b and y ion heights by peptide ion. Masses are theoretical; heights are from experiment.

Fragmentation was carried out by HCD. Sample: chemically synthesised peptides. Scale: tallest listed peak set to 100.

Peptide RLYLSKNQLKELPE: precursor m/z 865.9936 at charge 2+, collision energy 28
> 1486.8740  6 (b12)
> 1373.7899  4 (b11)
> 1244.7473  3 (b10)
> 1116.6523  3 (b9)
> 1003.5684  1 (b8)
> 792.4670  6 (b13^2)
> 761.4669  2 (b6)
> 743.9407  100 (b12^2)
> 687.3986  17 (b11^2)
> 633.3719  1 (b5)
> 622.8773  9 (b10^2)
> 615.3348  2 (y5)
> 558.8298  1 (b9^2)
> 546.3398  3 (b4)
> 358.1973  4 (y3)
> 245.1132  19 (y2)

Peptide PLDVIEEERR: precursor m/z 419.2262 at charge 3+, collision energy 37
> 930.5003  2 (y7)
> 831.4319  17 (y6)
> 718.3478  25 (y5)
> 589.3052  12 (y4)
> 579.8093  54 (y9^2)
> 523.2673  66 (y8^2)
> 465.7538  97 (y7^2)
> 460.2627  10 (y3)
> 425.2395  6 (b4)
> 416.2196  42 (y6^2)
> 359.6776  11 (y5^2)
> 331.2201  27 (y2)
> 326.1711  26 (b3)
> 295.1562  22 (y4^2)
> 230.6350  22 (y3^2)
> 211.1441  13 (b2)
> 175.1190  100 (y1)
> 166.1137  31 (y2^2)

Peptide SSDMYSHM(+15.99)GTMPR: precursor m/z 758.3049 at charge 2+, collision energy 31
> 1341.5385  5 (y11)
> 1244.4381  6 (b11)
> 1226.5115  5 (y10)
> 1095.4711  39 (y9)
> 932.4077  78 (y8)
> 845.3757  46 (y7)
> 808.2930  20 (b7)
> 714.7889  5 (y12^2)
> 708.3168  51 (y6)
> 671.2729  29 (y11^2)
> 613.7594  39 (y10^2)
> 584.2021  13 (b5)
> 561.2814  67 (y5)
> 548.2391  23 (y9^2)
> 466.7075  19 (y8^2)
> 423.1915  18 (y7^2)
> 421.1388  32 (b4)
> 403.2122  19 (y3)
> 290.0983  100 (b3)
> 272.1717  50 (y2)
> 175.1190  18 (y1)
> 175.0713  6 (b2)

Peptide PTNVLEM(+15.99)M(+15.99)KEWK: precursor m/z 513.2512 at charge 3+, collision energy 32
> 1126.5271  38 (y8)
> 1013.4431  31 (y7)
> 884.4005  21 (y6)
> 737.3651  16 (y5)
> 720.8467  66 (y11^2)
> 696.3203  4 (b11^2)
> 670.3229  31 (y10^2)
> 654.3457  12 (b6)
> 613.3014  29 (y9^2)
> 603.2807  12 (b10^2)
> 590.3297  19 (y4)
> 563.7672  49 (y8^2)
> 525.3031  19 (b5)
> 507.2252  18 (y7^2)
> 462.2347  19 (y3)
> 442.7039  6 (y6^2)
> 412.2191  72 (b4)
> 333.1921  100 (y2)
> 313.1506  37 (b3)
> 199.1077  62 (b2)
> 147.1128  68 (y1)

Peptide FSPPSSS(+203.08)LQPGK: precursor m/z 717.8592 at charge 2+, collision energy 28
> 1200.6107  5 (y10)
> 1103.5579  7 (y9)
> 600.8090  100 (y10^2)
> 552.2826  2 (y9^2)
> 429.2456  2 (y4)
> 301.1870  14 (y3)
> 235.1077  4 (b2)
> 204.1343  1 (y2)

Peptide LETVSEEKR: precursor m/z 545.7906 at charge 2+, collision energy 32
> 977.4898  14 (y8)
> 848.4472  100 (y7)
> 747.3995  23 (y6)
> 648.3311  51 (y5)
> 489.2485  17 (y8^2)
> 424.7273  34 (y7^2)
> 344.1816  31 (b3)
> 303.2139  17 (y2)
> 243.1339  49 (b2)
> 175.1190  31 (y1)

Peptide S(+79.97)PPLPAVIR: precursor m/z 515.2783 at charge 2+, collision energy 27
> 765.4981  100 (y7)
> 668.4454  91 (y6)
> 555.3613  88 (y5)
> 475.1952  2 (b4)
> 458.3085  2 (y4)
> 431.7791  25 (y8^2)
> 387.2714  1 (y3)
> 383.2527  12 (y7^2)
> 362.1112  2 (b3)
> 288.2030  3 (y2)
> 278.1843  3 (y5^2)
> 265.0584  2 (b2)
> 175.1190  4 (y1)

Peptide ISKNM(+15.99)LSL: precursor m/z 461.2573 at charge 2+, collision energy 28
> 808.4233  100 (y7)
> 790.4128  19 (b7)
> 721.3913  31 (y6)
> 703.3807  19 (b6)
> 593.2963  7 (y5)
> 590.2966  26 (b5)
> 443.2613  3 (b4)
> 395.7100  13 (b7^2)
> 352.1940  7 (b6^2)
> 332.2180  2 (y3)
> 329.2183  2 (b3)
> 295.6520  6 (b5^2)
> 219.1339  52 (y2)
> 201.1234  29 (b2)
> 132.1019  38 (y1)

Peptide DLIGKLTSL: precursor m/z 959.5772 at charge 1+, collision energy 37
> 741.4505  5 (b7)
> 640.4028  39 (b6)
> 618.3821  4 (y6)
> 561.3607  5 (y5)
> 527.3188  9 (b5)
> 399.2238  15 (b4)
> 342.2024  22 (b3)
> 229.1183  100 (b2)
> 219.1339  8 (y2)

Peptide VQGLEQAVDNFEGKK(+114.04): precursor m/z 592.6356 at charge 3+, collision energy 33
> 1121.5586  17 (y9)
> 1054.5164  8 (b10)
> 1050.5215  26 (y8)
> 951.4531  86 (y7)
> 940.4734  9 (b9)
> 836.4261  46 (y6)
> 825.4465  9 (b8)
> 774.8863  3 (y13^2)
> 726.3781  62 (b7)
> 722.3832  49 (y5)
> 655.3409  41 (b6)
> 575.3148  80 (y4)
> 527.2824  26 (b5)
> 446.2722  100 (y3)
> 398.2398  17 (b4)
> 389.2507  32 (y2)
> 361.6952  5 (y5^2)
> 285.1557  27 (b3)
> 261.1557  47 (y1)
> 228.1343  52 (b2)